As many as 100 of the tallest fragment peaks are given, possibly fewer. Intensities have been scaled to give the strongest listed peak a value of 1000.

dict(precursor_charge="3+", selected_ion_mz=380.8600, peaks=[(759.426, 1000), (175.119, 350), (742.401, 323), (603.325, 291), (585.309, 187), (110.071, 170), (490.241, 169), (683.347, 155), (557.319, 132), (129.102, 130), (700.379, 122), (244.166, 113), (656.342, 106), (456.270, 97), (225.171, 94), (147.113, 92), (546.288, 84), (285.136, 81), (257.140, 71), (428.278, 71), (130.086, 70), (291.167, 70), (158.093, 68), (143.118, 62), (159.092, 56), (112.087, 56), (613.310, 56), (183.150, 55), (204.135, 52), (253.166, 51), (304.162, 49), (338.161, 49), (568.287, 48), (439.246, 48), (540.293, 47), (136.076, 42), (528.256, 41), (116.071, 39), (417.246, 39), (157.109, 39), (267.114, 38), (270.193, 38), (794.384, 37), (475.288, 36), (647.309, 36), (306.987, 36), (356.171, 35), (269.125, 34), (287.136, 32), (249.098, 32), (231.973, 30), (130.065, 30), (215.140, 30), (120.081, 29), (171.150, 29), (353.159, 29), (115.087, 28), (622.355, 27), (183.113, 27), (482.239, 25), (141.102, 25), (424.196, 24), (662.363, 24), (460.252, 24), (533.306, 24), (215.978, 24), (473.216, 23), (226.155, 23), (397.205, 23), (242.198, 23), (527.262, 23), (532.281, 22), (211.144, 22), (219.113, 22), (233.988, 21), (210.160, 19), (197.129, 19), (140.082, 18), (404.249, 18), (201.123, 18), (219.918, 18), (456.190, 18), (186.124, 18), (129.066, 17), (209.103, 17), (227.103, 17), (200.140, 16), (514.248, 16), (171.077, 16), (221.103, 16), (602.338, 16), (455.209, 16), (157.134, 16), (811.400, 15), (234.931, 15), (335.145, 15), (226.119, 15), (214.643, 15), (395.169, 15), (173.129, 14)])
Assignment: LTDQHEIER
Probability correct: 0.99
Modified residues: none; Formula: C47H77N15O18; Calculated monoisotopic mass: 1139.5571 Da; Share of listed intensity explained: 19%; Cleavages seen: 8 of 8; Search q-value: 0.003; From protein: Testis expressed 13B (Tex13b, Q99MW5); Organism: Mus musculus
Fragment matches: 175.12 -> y1 | 110.07 -> immonium H | 683.35 -> y5 | 546.29 -> y4 | 158.09 -> y1-NH3 | 112.09 -> immonium R-NH3 | 304.16 -> y2 | 417.25 -> y3 | 157.11 -> y1-H2O | 794.38 -> y6-NH3 | 287.14 -> y2-NH3 | 215.14 -> b2 | 397.21 -> y6-H2O 2+ | 197.13 -> b2-H2O | 514.25 -> y8 2+ | 455.21 -> y7-NH3 2+ | 811.40 -> y6

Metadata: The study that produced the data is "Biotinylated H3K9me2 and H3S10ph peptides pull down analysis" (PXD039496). The sample was prepared from Mus musculus. Mouse spermatogonial stem cells were differentiated in vitro for 48 h by co-culture with testicular somatic cells, and lysates were used for pull-down with biotinylated histone H3 peptides. Unmodified H3, H3K9me2 and H3S10ph peptide baits (three replicates each) were compared to identify modification-specific binding proteins. Sample conditions: strain: EGFP-SSC cell line; material: spermatogonial stem cell lysate; treatment: H3S10ph peptide bait; time: 48 h differentiation co-culture; extract: biotin-streptavidin peptide pull-down, on-bead digest. The proteins underwent trypsin digestion. The data come from Orbitrap Fusion Lumos. Note that fragments of known charge are reported as if singly charged.